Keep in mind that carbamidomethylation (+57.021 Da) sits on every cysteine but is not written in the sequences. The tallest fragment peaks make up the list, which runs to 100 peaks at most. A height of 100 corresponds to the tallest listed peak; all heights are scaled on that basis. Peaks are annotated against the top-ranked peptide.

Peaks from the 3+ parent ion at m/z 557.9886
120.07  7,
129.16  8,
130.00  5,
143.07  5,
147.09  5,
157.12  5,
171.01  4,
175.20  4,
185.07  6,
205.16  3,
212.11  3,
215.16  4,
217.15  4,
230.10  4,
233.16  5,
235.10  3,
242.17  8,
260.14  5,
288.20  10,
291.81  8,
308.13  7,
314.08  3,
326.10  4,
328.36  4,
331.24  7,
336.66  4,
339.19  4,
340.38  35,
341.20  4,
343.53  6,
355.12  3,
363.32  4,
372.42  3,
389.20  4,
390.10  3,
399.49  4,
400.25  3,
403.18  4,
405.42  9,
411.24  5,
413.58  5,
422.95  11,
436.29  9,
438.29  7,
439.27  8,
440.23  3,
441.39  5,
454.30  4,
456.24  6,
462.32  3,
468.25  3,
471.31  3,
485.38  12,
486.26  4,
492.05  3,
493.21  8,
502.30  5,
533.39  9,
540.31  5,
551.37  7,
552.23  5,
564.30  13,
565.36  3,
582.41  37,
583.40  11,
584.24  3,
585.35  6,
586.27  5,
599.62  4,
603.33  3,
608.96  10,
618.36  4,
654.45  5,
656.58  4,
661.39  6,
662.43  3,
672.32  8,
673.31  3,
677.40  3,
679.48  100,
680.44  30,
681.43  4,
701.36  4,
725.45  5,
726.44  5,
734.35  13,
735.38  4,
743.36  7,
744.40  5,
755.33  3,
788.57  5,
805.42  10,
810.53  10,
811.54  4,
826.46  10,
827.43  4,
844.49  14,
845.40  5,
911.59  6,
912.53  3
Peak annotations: 120.07 is immonium F | 129.16 is y(1)-18 | 147.09 is y(1) | 230.10 is b(2) | 340.38 is y(6)(2+) | 422.95 is b(8)-18(2+) | 439.27 is b(4)-17 | 440.23 is b(4)-17+i | 485.38 is y(4) | 486.26 is y(4)+i | 564.30 is y(5)-18 | 582.41 is y(5) | 583.40 is y(5)+i | 603.33 is b(5) | 608.96 is y(11)(2+) | 672.32 is b(6)-18 | 673.31 is b(6)-18+i | 679.48 is y(6) | 680.44 is y(6)+i | 810.53 is y(7) | 811.54 is y(7)+i | 844.49 is b(8)-18 | 845.40 is b(8)-18+i | 911.59 is y(8) | 912.53 is y(8)+i
Sequence: QTLLFSATMPPPIKK
Match confidence: near certain
Modifications: none | Theoretical neutral mass: 1670.9429 Da | Precursor error: +0.6 ppm | Explained intensity: 48% | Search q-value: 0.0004 | Neutral mass: 1670.944 Da | Stretches of unproven order: Q1-T2, S6-A7, P12-K14

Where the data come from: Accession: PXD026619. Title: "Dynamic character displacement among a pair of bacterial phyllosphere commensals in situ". The study's record names Rhizobium sp. Leaf68 and Sphingomonas sp. Leaf257. Digestion enzyme: trypsin. Fragmentation by HCD; spectra measured on Orbitrap Fusion. Fragment masses are of low resolution, good to about 0.5 m/z.